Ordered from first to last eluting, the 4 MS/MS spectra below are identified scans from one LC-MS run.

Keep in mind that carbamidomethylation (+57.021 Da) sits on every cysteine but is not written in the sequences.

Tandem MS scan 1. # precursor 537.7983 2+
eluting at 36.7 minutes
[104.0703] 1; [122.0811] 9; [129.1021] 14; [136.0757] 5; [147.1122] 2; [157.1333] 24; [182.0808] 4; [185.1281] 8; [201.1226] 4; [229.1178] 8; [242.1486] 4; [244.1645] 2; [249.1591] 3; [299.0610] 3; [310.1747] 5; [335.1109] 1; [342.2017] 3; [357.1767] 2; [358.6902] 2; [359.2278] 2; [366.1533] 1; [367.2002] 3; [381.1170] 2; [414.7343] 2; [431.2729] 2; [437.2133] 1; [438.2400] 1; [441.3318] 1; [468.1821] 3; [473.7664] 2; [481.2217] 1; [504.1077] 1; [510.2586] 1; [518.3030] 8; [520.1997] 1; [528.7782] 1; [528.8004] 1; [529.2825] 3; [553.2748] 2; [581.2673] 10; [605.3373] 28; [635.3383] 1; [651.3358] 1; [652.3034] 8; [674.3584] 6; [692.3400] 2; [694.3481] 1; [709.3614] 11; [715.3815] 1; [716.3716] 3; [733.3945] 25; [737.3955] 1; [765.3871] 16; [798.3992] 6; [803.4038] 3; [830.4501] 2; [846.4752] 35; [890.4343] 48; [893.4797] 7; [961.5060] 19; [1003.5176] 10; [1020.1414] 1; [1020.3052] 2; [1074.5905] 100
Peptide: LDIQSSGRAK
Reliability: very high
Not ruled out: none
Explained intensity: 53%
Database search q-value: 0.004
Residues the ladder does not order: G7-A9
Interpreted peaks: y1-H2O = 129.1021, y1 = 147.1122, a2 = 201.1226, b2 = 229.1178, b3 = 342.2017, internal DIQ = 357.1767, y7-NH3++ = 358.6902, y7++ = 367.2002, y8-H2O++ = 414.7343, y4 = 431.2729, y5 = 518.3030, parent-NH3++ = 529.2825, y6 = 605.3373, y7-H2O = 715.3815, y7-NH3 = 716.3716, y7 = 733.3945, y8 = 846.4752, y9 = 961.5060, parent = 1074.5905

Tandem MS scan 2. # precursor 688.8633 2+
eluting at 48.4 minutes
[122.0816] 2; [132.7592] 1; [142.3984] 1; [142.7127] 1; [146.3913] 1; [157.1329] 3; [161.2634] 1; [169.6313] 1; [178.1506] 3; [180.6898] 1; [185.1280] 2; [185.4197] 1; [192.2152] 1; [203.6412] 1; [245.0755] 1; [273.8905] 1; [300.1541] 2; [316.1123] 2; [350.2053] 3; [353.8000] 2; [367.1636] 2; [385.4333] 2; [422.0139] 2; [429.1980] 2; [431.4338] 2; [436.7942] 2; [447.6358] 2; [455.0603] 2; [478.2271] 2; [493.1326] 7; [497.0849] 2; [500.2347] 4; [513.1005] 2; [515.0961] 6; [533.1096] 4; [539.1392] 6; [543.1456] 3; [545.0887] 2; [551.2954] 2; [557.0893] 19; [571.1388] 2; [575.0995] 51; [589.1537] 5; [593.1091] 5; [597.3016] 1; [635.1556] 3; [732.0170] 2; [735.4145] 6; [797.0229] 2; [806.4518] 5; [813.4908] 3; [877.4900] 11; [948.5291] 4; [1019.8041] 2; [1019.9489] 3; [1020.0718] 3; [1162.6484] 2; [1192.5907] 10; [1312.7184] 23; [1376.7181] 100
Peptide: ALDEAAAALTRM(ox)K
Reliability: high
Not ruled out: none
Explained intensity: 44%
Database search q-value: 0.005
Protein's organism: Homo sapiens
Residues the ladder does not order: A1-L2, A8-L9, T10-K13
Interpreted peaks: a2 = 157.1329, b2 = 185.1280, b3 = 300.1541, b4 = 429.1980, b5 = 500.2347, y4 = 551.2954, y6 = 735.4145, y7 = 806.4518, y8-CH4SO = 813.4908, y8 = 877.4900, y9 = 948.5291, y11 = 1192.5907, parent = 1376.7181

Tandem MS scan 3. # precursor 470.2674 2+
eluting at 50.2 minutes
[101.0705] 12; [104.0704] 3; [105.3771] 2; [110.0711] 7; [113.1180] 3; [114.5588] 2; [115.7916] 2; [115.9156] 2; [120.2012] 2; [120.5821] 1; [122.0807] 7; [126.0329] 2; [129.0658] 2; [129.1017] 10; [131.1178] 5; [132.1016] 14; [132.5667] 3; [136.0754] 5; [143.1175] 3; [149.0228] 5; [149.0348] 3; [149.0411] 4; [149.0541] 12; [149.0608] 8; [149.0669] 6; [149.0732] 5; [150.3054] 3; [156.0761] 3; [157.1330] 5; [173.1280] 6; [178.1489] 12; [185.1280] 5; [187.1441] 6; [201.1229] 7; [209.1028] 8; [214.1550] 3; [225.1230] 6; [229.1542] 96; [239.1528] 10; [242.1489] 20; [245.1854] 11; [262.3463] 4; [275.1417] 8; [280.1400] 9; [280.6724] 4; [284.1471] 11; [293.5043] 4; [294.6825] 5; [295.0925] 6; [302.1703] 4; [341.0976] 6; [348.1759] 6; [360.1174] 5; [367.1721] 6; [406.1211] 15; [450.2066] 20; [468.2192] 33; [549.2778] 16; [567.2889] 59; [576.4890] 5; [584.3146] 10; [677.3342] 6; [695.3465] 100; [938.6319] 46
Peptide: HAASTVQIL
Reliability: very high
Not ruled out: none
Explained intensity: 50%
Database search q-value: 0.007
Protein's organism: Homo sapiens
Residues the ladder does not order: H1-A2
Interpreted peaks: Imm-Q = 101.0705, Imm-H = 110.0711, y1 = 132.1016, internal TV-CO = 173.1280, internal TV = 201.1229, b2 = 209.1028, internal QI-CO = 214.1550, internal QI = 242.1489, y2 = 245.1854, b6-H2O++ = 275.1417, b3 = 280.1400, b6++ = 284.1471, b7++ = 348.1759, b4 = 367.1721, b5-H2O = 450.2066, b5 = 468.2192, b6-H2O = 549.2778, b6 = 567.2889, b7-H2O = 677.3342, b7 = 695.3465

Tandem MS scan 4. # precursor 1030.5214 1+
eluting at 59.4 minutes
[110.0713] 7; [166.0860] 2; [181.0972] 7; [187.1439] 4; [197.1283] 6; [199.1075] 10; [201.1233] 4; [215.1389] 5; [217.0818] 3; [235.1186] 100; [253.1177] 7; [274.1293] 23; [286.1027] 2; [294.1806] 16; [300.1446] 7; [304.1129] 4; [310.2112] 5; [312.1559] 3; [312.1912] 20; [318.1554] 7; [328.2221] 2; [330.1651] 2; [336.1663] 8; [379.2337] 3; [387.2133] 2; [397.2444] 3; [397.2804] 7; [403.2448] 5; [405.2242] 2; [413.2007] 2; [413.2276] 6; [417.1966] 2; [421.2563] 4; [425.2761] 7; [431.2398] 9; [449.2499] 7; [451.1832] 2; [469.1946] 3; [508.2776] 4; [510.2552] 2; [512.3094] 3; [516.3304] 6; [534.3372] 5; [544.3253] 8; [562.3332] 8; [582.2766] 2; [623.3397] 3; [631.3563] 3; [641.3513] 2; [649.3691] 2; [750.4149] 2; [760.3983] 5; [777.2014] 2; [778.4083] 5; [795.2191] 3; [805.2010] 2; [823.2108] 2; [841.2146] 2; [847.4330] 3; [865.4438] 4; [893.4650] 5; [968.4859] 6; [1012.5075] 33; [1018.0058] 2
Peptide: HPTIISESF
Reliability: very high
Not ruled out: none
Explained intensity: 77%
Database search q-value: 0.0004
Protein's organism: Homo sapiens
Residues the ladder does not order: none
Interpreted peaks: Imm-H = 110.0713, y1 = 166.0860, internal PT-H2O = 181.0972, internal TI-CO = 187.1439, internal TI-H2O = 197.1283, internal PT = 199.1075, internal IS = 201.1233, internal TI = 215.1389, internal SE = 217.0818, b2 = 235.1186, y2 = 253.1177, internal SES-H2O = 286.1027, internal PTI-H2O = 294.1806, internal SES = 304.1129, internal TII-H2O = 310.2112, internal ISE-H2O = 312.1559, internal PTI = 312.1912, internal TII = 328.2221, internal ISE = 330.1651, b3 = 336.1663, internal ISES = 417.1966, a4 = 421.2563, internal PTII = 425.2761, b4-H2O = 431.2398, b4 = 449.2499, y4-H2O = 451.1832, y4 = 469.1946, internal PTIIS = 512.3094, a5 = 534.3372, b5-H2O = 544.3253, b5 = 562.3332, y5 = 582.2766, b6-H2O = 631.3563, internal PTIISE = 641.3513, b6 = 649.3691, a7 = 750.4149, b7-H2O = 760.3983, b7 = 778.4083, b8-H2O = 847.4330, b8 = 865.4438, y8 = 893.4650, parent-H2O = 1012.5075

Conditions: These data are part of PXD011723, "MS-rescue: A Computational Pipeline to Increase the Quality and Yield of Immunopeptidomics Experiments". Organism(s): Homo sapiens. Immunopeptidomics of the Jurkat T-cell leukemia line, in which HLA class I peptides were isolated after cell lysis with different detergents at concentrations above or below their critical micelle concentration. The data serve to test a computational pipeline that refines peptide-spectrum assignment using the HLA allele binding specificities of the cell line. Conditions of this sample: strain: Jurkat; material: cells; health: T-cell acute lymphoblastic leukemia; treatment: lysis with sodium deoxycholate; dose: 0.25% (w/v); extract: HLA class I immunoprecipitation (W6/32); fraction: pooled even fractions. Data were acquired on peptides that had not been treated with a protease. Acquisition instrument: Orbitrap Fusion Lumos.